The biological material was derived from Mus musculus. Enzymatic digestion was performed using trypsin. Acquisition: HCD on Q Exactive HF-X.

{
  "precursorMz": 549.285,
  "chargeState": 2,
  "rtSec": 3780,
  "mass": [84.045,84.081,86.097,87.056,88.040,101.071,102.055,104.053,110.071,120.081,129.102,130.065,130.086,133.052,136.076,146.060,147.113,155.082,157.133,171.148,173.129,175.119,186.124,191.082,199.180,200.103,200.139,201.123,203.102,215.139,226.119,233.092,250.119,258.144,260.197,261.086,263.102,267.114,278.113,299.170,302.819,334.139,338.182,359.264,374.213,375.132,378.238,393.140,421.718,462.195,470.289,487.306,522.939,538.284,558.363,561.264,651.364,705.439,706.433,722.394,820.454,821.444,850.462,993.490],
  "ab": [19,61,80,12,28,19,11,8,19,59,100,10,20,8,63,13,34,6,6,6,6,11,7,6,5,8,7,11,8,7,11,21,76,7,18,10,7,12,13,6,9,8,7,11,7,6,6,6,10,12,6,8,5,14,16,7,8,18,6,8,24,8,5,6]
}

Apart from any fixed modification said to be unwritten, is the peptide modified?
The answer is no.

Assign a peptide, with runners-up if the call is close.
NYDFAQVLK [0.99]

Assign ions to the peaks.
Q-17 immonium (84.05), K-17 immonium (84.08), L/I immonium (86.10), a1 (87.06), D immonium (88.04), Q immonium (101.07), F immonium (120.08), y1-18 (129.10), y1-17 (130.09), Y immonium (136.08), y1 (147.11), AQ internal (200.10), a2 (250.12), y2 (260.20), b2-17 (261.09), DF internal (263.10), b2 (278.11), AQV internal (299.17), DFA internal (334.14), y3 (359.26), b3-18 (375.13), b3 (393.14), DFAQ internal (462.20), y5 (558.36), y7 (820.45)

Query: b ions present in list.
b2 and b3.